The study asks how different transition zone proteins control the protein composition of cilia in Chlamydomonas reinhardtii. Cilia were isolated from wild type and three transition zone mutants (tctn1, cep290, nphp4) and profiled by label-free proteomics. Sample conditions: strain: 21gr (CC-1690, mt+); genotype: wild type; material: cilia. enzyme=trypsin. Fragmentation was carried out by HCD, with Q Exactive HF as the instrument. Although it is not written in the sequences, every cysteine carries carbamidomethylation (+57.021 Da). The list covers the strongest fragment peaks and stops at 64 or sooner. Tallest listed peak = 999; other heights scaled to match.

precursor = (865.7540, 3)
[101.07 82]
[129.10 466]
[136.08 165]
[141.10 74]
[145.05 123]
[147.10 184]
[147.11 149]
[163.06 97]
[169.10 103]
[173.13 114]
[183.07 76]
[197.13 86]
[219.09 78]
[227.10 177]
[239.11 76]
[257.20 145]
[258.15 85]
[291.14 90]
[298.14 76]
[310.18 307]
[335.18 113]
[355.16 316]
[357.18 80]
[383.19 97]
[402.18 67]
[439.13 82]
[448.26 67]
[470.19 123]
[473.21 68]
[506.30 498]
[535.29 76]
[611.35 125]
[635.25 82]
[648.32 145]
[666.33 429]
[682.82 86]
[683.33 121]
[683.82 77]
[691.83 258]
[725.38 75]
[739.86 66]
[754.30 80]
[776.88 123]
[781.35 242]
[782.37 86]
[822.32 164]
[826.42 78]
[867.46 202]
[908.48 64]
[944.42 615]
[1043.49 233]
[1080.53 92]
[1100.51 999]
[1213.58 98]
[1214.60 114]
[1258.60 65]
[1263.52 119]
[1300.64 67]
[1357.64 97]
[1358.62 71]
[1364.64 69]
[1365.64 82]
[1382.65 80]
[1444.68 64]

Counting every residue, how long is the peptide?
Residues: 24.

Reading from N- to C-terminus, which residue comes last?
That is lysine (K).

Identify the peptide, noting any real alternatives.
#1 KKPEQPAEGDASGSIGVYDCPVYK (confidence 99%)

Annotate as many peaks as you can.
1100.51	y9
944.42	y7
506.30	y4
129.10	b2^2+
666.33	y5
355.16	PEQ internal
310.18	y2
691.83	b14^2+
781.35	y6
1043.49	y8
227.10	PE internal
136.08	immonium Y
147.11	y1
257.20	b2
648.32	b13^2+
611.35	b5
470.19	PAEGD internal
776.88	b16^2+
169.10	PA internal
1213.58	y10
1357.64	y12
1080.53	b10
197.13	PV internal
682.82	b14-H2O^2+
258.15	GSI internal
101.07	immonium Q
1365.64	b14-NH3
439.13	YDC internal
1382.65	b14
826.42	b17^2+
298.14	PAE internal
141.10	PA-CO internal
1364.64	b14-H2O
1300.64	y11
739.86	b15-NH3^2+
1444.68	y13
908.48	b8

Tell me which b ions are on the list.
b2, b5, b8, b10, b13, b14, b16 and b17.

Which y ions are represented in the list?
y1, y2, y4, y5, y6, y7, y8, y9, y10, y11, y12 and y13.

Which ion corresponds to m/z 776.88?
The ion observed at m/z 776.88 is b16^2+. It represents the first 16 residues (KKPEQPAEGDASGSIG), charge 2+.

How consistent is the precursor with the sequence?
Since the calculated m/z is 865.7514, the error works out to +3.0 ppm.